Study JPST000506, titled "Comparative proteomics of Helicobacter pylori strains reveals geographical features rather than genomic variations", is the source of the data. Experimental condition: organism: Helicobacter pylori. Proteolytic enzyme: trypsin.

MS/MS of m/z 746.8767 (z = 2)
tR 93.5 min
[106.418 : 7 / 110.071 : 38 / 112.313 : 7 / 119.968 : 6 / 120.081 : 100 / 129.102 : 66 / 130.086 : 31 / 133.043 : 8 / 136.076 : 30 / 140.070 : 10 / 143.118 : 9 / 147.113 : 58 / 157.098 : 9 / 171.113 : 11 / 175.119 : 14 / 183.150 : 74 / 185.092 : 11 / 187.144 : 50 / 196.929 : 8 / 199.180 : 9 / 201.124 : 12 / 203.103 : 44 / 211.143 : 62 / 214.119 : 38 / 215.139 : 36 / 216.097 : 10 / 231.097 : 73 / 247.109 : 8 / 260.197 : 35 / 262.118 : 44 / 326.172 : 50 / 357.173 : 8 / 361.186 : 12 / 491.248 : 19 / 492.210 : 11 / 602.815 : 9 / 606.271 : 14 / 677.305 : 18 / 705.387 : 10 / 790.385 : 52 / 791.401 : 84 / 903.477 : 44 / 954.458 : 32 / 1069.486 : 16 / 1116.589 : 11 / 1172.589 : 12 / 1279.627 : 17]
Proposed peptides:
1) VNPLDYPYLNER (highly likely, 90%)
Calculated mass: 1491.7358 Da
Cleavages seen: 5 of 11
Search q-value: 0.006
Neutral mass: 1491.739 Da
Order not fixed by the main ion series: V1-N2, P3-L4, P7-E11
Annotation:
136.076  imm(Y)
175.119  y1
214.119  b2
791.401  y6
954.458  y7
1069.486  y8
1279.627  y10
Likely co-fragmented peptide: TEFNVILADSGAEK/2 at m/z 747.38, with y1 147.113, b2 231.097, y5 491.248, b4 492.210, y6 606.271, y7 677.305, y9 903.477, y11 1116.589